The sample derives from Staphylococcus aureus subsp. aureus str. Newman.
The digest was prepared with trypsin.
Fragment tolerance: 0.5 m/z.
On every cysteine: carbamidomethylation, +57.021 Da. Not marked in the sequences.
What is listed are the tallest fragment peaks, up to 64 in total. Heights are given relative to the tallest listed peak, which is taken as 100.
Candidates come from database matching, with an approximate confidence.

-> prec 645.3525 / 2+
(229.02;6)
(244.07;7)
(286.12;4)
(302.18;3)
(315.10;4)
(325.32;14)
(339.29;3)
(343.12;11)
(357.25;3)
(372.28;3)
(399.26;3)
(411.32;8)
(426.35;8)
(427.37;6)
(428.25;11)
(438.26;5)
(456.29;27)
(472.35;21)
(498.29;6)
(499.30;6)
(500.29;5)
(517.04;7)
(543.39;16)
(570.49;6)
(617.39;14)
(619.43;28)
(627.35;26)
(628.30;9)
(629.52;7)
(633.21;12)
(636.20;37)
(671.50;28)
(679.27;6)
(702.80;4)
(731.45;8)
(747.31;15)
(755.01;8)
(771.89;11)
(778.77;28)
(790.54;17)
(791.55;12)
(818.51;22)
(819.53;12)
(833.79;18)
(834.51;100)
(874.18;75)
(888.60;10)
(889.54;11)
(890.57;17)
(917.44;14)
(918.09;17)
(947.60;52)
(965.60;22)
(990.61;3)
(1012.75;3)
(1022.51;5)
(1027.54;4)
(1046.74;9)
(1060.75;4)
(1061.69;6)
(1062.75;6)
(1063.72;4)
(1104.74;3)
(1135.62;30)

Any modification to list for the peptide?
Yes. Modification(s): a heavy SILAC label on K12.

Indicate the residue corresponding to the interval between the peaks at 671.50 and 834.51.
The match is tyrosine (Y): gap 163.01, residue mass 163.06.

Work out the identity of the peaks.
y3 325.32
y4 472.35
y5 543.39
y6 671.50
y7 834.51
y8 947.60
y9 1046.74
b3 244.07
b4 343.12
b5 456.29
b6 619.43
b7 747.31
b8 818.51
b9 965.60
b10 1022.51
b11 1135.62
b5-18 438.26
a5 428.25
precursor-18(2+) 636.20
b8 isotope 819.53

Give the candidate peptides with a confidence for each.
GGEVLYQAFGLK(+8) (prob. 99%)

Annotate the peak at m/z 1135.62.
Peak at m/z 1135.62, assigned b11: the first 11 residues (GGEVLYQAFGL), charge 1+.

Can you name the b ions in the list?
b3, b4, b5, b6, b7, b8, b9, b10 and b11.

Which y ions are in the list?
y3, y4, y5, y6, y7, y8 and y9.

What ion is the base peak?
m/z 834.51 = y7; the last 7 residues (YQAFGLK), charge 1+.